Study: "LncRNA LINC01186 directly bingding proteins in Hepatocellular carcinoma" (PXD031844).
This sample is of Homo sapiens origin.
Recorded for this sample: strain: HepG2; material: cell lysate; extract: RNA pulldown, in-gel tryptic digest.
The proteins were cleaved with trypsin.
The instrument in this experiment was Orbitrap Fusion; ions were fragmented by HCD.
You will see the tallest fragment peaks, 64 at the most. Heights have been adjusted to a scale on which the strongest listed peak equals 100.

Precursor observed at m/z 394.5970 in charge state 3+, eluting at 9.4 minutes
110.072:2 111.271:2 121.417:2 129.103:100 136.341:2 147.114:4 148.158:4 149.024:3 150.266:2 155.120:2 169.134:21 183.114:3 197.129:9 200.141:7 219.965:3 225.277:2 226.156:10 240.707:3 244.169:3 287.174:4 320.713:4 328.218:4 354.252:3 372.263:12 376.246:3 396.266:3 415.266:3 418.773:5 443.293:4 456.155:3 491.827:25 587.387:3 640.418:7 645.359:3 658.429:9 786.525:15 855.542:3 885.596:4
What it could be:
#1 AKPVKASKPKK	0.99
Chemical formula: C54H100N16O13
Theoretical neutral mass: 1180.7656 Da
Matched intensity: 69%
Backbone bonds with an ion: 7 of 10
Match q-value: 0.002
Source protein: Histone H1.0 (H1-0, P07305)
Species: Homo sapiens
Observed mass: 1180.769 Da
Fragment assignments: y1 (147.114) | y3 (372.263) | y5 (587.387) | y6 (658.429) | y7 (786.525) | y8 (885.596) | y9(2+) (491.827) | y9(3+) (328.218) | b2 (200.141) | b4 (396.266) | y1-18 (129.103) | y3-18 (354.252) | y6-18 (640.418) | y6-18(2+) (320.713) | b2-17 (183.114) | KAS internal (287.174) | KASK internal (415.266)